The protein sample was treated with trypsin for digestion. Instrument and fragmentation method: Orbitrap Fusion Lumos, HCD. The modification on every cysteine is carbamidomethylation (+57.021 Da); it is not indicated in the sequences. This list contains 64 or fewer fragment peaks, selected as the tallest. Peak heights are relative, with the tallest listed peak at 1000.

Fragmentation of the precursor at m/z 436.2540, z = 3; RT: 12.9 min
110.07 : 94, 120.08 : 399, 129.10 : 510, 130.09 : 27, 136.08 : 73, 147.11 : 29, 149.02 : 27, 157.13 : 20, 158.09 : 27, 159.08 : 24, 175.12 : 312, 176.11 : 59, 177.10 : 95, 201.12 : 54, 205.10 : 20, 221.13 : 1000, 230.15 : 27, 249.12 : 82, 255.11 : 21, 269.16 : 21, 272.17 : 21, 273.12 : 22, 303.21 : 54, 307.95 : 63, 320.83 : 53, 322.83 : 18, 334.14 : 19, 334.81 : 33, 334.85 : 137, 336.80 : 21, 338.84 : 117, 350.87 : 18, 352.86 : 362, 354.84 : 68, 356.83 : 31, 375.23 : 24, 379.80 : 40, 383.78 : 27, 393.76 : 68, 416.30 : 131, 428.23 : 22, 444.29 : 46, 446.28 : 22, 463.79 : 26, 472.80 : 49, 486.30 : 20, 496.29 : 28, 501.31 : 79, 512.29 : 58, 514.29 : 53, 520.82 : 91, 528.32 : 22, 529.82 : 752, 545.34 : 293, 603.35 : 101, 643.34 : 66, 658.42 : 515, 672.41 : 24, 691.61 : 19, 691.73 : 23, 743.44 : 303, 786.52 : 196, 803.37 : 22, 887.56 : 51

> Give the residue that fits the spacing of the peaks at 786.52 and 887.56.
The distance between the peaks is 101.04, which fits the residue mass of threonine (T), 101.05.

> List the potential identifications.
  TFGGGTKLEIKR - 90%
  TFGGGTKLELKR - 10%

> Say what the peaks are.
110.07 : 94 ?, 120.08 : 399 imm(F), 129.10 : 510 ?, 130.09 : 27 ?, 136.08 : 73 ?, 147.11 : 29 ?, 149.02 : 27 ?, 157.13 : 20 ?, 158.09 : 27 y1-NH3, 159.08 : 24 int. GT, 175.12 : 312 y1, 176.11 : 59 ?, 177.10 : 95 int. FG-CO, 201.12 : 54 ?, 205.10 : 20 int. FG, 221.13 : 1000 a2, 230.15 : 27 int. TK, 249.12 : 82 b2, 255.11 : 21 ?, 269.16 : 21 ?, 272.17 : 21 ?, 273.12 : 22 int. GGGT, 303.21 : 54 y2, 307.95 : 63 ?, 320.83 : 53 ?, 322.83 : 18 ?, 334.14 : 19 ?, 334.81 : 33 ?, 334.85 : 137 ?, 336.80 : 21 ?, 338.84 : 117 ?, 350.87 : 18 ?, 352.86 : 362 ?, 354.84 : 68 ?, 356.83 : 31 ?, 375.23 : 24 ?, 379.80 : 40 ?, 383.78 : 27 ?, 393.76 : 68 y6(2+), 416.30 : 131 y3, 428.23 : 22 ?, 444.29 : 46 y7(2+), 446.28 : 22 ?, 463.79 : 26 y8-H2O(2+), 472.80 : 49 y8(2+), 486.30 : 20 ?, 496.29 : 28 ?, 501.31 : 79 y9(2+), 512.29 : 58 ?, 514.29 : 53 ?, 520.82 : 91 y10-H2O(2+), 528.32 : 22 y4-NH3, 529.82 : 752 y10(2+), 545.34 : 293 y4, 603.35 : 101 y11(2+), 643.34 : 66 ?, 658.42 : 515 y5, 672.41 : 24 ?, 691.61 : 19 ?, 691.73 : 23 ?, 743.44 : 303 ?, 786.52 : 196 y6, 803.37 : 22 ?, 887.56 : 51 y7